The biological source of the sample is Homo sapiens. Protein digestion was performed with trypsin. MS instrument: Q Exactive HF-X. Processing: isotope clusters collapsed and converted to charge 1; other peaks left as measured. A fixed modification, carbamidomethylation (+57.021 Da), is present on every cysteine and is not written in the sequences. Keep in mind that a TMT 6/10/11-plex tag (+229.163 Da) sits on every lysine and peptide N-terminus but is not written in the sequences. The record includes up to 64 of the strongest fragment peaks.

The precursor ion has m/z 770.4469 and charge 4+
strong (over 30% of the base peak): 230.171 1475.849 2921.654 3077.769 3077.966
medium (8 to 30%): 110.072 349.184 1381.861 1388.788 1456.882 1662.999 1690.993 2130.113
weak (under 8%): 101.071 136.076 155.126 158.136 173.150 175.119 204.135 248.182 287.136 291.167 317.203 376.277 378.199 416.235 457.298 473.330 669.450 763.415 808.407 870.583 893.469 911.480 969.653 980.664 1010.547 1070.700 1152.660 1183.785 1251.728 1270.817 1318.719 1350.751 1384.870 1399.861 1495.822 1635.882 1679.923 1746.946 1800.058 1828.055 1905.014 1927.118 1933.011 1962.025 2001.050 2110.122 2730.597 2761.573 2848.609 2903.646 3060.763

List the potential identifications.
SPVKVTLSEGPHHVALFKDSSR
Match confidence: very strong
Other candidates: none in contention

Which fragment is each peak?
110.072 (imm(H)); 175.119 (y1); 230.171 (cleaved tag); 317.203 (b1); 349.184 (y3); 870.583 (b4); 969.653 (b5); 1070.700 (b6); 1152.660 (y8); 1183.785 (b7); 1251.728 (y9); 1270.817 (b8); 1381.861 (b9-H2O); 1388.788 (y10); 1399.861 (b9); 1456.882 (b10); 1662.999 (a12); 1679.923 (y13); 1690.993 (b12); 1800.058 (a13); 1828.055 (b13); 1927.118 (b14); 2110.122 (y17); 2730.597 (b19)

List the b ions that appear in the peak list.
b1, b4, b5, b6, b7, b8, b9, b10, b12, b13, b14 and b19.

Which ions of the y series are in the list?
y1, y3, y8, y9, y10, y13 and y17.

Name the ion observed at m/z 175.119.
The signal at m/z 175.119 is annotated y1: the last residue (R), charge 1+.